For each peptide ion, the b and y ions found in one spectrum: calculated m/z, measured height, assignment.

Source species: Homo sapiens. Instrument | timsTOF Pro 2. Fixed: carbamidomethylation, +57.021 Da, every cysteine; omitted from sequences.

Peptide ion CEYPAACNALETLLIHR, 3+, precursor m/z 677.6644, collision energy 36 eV
290.081:859 <b2>
312.178:367 <y2>
425.262:594 <y3>
453.144:199 <b3>
533.324:324 <y9^2>
538.346:999 <y4>
550.197:56 <b4>
621.234:199 <b5>
651.430:482 <y5>
670.361:354 <y11^2>
692.271:158 <b6>
705.880:283 <y12^2>
752.478:849 <y6>
789.925:632 <y14^2>
852.302:278 <b7>
871.456:545 <y15^2>
881.520:632 <y7>
966.344:138 <b8>
994.604:553 <y8>
1037.381:260 <b9>
1065.641:252 <y9>
1179.684:206 <y10>
1339.715:199 <y11>

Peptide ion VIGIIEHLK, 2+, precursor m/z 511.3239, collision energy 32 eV
397.256:213 <y3>
526.298:40 <y4>
639.382:200 <y5>
752.466:410 <y6>
809.488:999 <y7>
922.572:253 <y8>

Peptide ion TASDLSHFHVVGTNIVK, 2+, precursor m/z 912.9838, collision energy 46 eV
575.267:999 <b6>
631.377:565 <y6>
712.326:727 <b7>
859.394:510 <b8>
966.573:695 <y9>
1113.641:640 <y10>
1337.732:619 <y12>

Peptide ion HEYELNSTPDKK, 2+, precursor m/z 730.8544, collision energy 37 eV
267.109:183 <b2>
275.208:846 <y2>
390.235:732 <y3>
430.172:999 <b3>
487.287:656 <y4>
559.215:953 <b4>
672.299:572 <b5>
789.410:694 <y7>
902.494:450 <y8>
974.421:572 <b8>
1031.537:579 <y9>
1186.501:793 <b10>
1194.600:488 <y10>
1323.643:168 <y11>

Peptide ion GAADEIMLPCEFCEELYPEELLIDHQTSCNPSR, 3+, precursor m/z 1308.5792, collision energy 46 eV
444.173:571 <b5>
543.741:754 <y9^2>
688.297:581 <b7>
801.381:612 <b8>
1334.576:245 <b12>
1562.178:999 <y25^2>

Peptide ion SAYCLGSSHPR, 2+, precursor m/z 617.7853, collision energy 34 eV
322.140:999 <b3>
482.170:855 <b4>
496.263:558 <y4>
640.316:387 <y6>
753.400:873 <y7>
913.431:846 <y8>

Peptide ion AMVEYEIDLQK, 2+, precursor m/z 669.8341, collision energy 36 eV
302.153:483 <b3>
388.255:999 <y3>
503.282:842 <y4>
616.366:348 <y5>
745.409:511 <y6>
908.472:533 <y7>
1037.515:494 <y8>
1136.583:421 <y9>

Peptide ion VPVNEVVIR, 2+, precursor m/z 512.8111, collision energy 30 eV
288.203:121 <y2>
387.271:452 <y3>
410.240:69 <b4>
486.340:141 <y4>
539.282:154 <b5>
615.382:269 <y5>
638.351:135 <b6>
729.425:999 <y6>
828.494:299 <y7>
925.547:162 <y8>